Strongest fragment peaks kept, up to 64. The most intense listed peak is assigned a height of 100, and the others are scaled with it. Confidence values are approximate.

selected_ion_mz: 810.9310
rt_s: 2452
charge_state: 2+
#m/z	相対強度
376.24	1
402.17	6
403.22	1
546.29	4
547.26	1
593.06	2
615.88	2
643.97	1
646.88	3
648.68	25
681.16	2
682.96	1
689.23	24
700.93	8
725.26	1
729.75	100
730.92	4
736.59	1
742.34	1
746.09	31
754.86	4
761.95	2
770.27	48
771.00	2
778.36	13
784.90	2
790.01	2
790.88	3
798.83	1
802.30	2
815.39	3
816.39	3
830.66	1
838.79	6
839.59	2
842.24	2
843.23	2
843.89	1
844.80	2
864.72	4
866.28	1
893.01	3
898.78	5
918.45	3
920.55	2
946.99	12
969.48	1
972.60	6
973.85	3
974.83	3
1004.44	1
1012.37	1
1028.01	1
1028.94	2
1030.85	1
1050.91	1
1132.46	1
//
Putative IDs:
1. (tmt)-QMC(cam)PEEQLK(tmt)	strong
Mods: a TMT 6/10/11-plex tag on the N-terminus, carbamidomethylation on C3 and a TMT 6/10/11-plex tag on K9
Formula: C63[13C]8H119N15[15N]2O21S2
Backbone bonds with an ion: 0 of 8
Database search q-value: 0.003
Identified fragments: {"746.09": "y4 or b4"}

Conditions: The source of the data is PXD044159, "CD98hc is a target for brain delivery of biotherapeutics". Organism(s): Homo sapiens. The enzyme used for digestion was trypsin. MS2 spectra: CID, acquired on Orbitrap Fusion. Fragments were measured at unit resolution, so match them within 0.5 m/z.